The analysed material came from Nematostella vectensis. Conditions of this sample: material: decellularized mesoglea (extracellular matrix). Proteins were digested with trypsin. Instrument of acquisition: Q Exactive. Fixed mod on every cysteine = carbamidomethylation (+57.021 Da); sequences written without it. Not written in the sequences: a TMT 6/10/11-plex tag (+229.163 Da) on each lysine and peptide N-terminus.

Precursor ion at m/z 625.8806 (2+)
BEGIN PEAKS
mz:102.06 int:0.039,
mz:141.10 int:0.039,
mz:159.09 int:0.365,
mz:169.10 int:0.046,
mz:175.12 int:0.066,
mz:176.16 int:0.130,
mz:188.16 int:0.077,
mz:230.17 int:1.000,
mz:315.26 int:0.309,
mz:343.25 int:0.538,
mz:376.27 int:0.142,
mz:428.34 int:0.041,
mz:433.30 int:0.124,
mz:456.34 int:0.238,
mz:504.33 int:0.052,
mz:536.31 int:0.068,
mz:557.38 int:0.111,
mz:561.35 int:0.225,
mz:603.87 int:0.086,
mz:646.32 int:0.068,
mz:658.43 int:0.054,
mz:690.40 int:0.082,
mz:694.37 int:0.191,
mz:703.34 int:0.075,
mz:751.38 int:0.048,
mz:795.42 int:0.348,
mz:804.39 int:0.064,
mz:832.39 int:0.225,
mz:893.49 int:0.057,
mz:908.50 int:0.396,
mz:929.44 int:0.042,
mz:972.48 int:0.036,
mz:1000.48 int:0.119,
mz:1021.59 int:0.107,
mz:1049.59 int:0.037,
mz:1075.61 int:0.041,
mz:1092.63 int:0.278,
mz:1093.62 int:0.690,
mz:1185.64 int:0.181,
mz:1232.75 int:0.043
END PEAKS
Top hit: IITTGCK (prob. 99%)
PTMs: only the fixed ones | Calculated mass: 1249.7470 Da | Mass error: -0.3 ppm | Share of listed intensity explained: 50% | Cleavages seen: 6 of 6 | From protein: ZP domain-containing protein (NEMVEDRAFT_v1g204835, A7S0C8) | Location: 257-263 | Taxon: Nematostella vectensis | Precursor neutral mass: 1249.747 Da
Fragment matches: 230.17 -> cleaved tag; 315.26 -> a1; 343.25 -> b1; 376.27 -> y1; 428.34 -> a2; 456.34 -> b2; 536.31 -> y2; 557.38 -> b3; 658.43 -> b4; 694.37 -> y4; 795.42 -> y5; 908.50 -> y6